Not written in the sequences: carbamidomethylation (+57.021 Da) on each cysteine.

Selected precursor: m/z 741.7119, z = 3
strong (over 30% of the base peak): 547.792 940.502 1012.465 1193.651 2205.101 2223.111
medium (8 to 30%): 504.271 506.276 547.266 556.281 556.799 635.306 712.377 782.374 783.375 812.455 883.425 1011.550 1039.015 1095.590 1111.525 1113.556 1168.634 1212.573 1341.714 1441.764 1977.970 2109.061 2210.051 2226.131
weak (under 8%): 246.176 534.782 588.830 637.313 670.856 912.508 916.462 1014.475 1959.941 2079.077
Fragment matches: y4 504.271; b10++ 506.276; y9-H2O++ 547.266; b11-H2O++ 547.792; y9++ 556.281; b11++ 556.799; y5 635.306; b13++ 670.856; b14-H2O++ 712.377; y6 782.374; b8 812.455; y7 883.425; a9 912.508; b9 940.502; b10 1011.550; y8 1012.465; b19++ 1039.015; b11-NH3 1095.590; y9 1111.525; b12-H2O 1193.651; y10 1212.573; b14 1441.764; b18-H2O 1959.941; b18 1977.970; parent 2223.111
Top hit: LGLEKGDVQATVETFMEEVK
Estimated confidence: near certain
Elemental formula: C97H159N23O34S | Error: -0.1 ppm | Cleavages seen: 11 of 19 | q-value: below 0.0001 | Taxon: Flavobacterium johnsoniae | Precursor neutral mass: 2222.114 Da

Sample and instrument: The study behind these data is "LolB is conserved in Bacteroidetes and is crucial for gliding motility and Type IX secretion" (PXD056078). Species of origin: Flavobacterium johnsoniae. The enzyme used for digestion was trypsin. Spectra from timsTOF Pro.